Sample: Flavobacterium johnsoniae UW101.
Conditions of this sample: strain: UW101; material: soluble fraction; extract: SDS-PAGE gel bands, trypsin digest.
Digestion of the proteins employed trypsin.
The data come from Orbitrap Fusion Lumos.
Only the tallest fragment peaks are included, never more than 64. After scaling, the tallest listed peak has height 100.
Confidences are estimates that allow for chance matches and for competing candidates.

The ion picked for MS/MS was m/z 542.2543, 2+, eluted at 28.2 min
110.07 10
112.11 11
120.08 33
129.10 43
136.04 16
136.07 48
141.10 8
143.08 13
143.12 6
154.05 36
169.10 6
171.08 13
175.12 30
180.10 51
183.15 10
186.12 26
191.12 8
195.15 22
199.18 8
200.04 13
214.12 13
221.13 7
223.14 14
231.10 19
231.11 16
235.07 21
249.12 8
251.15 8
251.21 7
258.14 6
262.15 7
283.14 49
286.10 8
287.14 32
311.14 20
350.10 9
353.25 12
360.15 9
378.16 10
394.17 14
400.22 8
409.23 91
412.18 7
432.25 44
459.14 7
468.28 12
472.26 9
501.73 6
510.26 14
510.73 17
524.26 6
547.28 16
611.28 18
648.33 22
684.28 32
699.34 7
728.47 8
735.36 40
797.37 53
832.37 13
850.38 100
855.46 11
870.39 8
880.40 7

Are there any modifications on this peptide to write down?
Yes, report an acetaldehyde adduct on the N-terminus, oxidation on M2 and carbamidomethylation on C4.

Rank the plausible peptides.
[+26.0157]-IM[+15.9949]LC[+57.0215]DPHR
Estimated confidence: fairly confident
Other contenders: none found

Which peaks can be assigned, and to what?
110.07 H immonium, 112.11 a1, 175.12 y1, 223.14 b2-64, 287.14 b2, 400.22 b3, 409.23 y3, 510.26 precursor-64^2, 524.26 y4, 611.28 b5-64, 684.28 y5, 797.37 y6, 880.40 y7-64

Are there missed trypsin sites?
Zero.